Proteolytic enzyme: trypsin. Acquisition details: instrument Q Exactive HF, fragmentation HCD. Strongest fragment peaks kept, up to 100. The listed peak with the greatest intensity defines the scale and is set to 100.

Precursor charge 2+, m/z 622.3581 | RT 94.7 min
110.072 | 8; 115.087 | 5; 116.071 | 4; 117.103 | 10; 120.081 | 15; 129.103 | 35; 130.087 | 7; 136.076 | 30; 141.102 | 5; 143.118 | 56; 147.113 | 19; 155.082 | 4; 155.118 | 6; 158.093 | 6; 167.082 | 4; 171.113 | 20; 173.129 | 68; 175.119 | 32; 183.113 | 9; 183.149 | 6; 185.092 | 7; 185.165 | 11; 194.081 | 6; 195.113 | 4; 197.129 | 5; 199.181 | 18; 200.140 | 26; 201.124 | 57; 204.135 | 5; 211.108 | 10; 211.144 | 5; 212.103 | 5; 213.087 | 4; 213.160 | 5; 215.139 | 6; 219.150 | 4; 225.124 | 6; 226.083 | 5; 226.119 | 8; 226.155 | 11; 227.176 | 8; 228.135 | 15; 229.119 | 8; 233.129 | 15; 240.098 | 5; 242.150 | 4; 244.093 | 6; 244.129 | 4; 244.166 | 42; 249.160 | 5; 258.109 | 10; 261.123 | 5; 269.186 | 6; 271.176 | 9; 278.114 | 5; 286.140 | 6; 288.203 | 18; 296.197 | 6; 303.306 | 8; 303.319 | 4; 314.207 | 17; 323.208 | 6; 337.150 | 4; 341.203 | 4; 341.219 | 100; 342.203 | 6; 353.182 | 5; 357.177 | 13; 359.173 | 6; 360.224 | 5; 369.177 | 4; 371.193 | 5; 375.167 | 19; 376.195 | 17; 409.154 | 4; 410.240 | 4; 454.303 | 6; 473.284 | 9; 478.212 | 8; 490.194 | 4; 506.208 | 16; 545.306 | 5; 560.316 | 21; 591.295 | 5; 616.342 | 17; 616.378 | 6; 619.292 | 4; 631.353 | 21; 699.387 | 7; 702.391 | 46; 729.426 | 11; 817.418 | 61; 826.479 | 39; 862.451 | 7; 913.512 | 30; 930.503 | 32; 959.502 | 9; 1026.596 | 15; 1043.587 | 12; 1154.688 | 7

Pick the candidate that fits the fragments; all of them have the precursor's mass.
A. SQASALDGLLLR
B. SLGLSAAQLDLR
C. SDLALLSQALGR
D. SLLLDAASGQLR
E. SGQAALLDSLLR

The answer is D. How many b and y ions does each candidate match? 2 for A, 4 for B, 2 for C, 11 for D and 2 for E.

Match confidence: firm, 99%
Marked peaks: 158.093 (y1-17), 173.129 (a2), 175.119 (y1), 183.113 (b2-18), 201.124 (b2), 258.109 (internal DAA), 271.176 (y2-17), 288.203 (y2), 296.197 (b3-18), 314.207 (b3), 342.203 (internal LLD), 371.193 (internal LDAA), 473.284 (y4), 560.316 (y5), 631.353 (y6), 702.391 (y7), 817.418 (y8), 930.503 (y9), 1043.587 (y10)
Probably mixed in: GLDPYNMLPPK (2+, m/z 622.82): 147.113 (y1), 171.113 (b2), 244.166 (y2), 286.140 (b3), 341.219 (y3), 454.303 (y4), 699.387 (y6), 862.451 (y7), 959.502 (y8)